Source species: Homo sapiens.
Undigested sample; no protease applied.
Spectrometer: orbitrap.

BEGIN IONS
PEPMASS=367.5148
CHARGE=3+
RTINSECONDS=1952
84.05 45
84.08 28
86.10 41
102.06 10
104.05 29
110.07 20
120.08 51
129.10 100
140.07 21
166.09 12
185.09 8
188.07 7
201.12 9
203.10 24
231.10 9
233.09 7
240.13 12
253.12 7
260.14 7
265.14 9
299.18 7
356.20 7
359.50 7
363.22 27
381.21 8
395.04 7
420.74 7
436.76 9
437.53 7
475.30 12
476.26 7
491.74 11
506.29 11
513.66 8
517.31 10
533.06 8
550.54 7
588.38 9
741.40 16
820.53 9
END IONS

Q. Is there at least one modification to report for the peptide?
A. No, none.

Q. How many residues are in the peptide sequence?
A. It contains 9 residues.

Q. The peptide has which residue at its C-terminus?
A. F, that is, phenylalanine.

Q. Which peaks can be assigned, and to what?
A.
  166.09 y1
  253.12 y2
  381.21 y3
  741.40 y6
  231.10 b2
  203.10 a2
  84.05 E-H2O immonium
  84.08 K-NH3 immonium
  102.06 E immonium
  104.05 M immonium
  120.08 F immonium

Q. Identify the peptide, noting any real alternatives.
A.
  TEEKTMKSF | almost certain

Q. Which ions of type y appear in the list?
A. y1, y2, y3 and y6.

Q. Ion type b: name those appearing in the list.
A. b2.

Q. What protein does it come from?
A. Proline-rich protein PRCC (PRCC, Q92733), residues 431 to 439.

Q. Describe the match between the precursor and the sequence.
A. That is an error of +0.6 ppm, since the calculated m/z is 367.5146.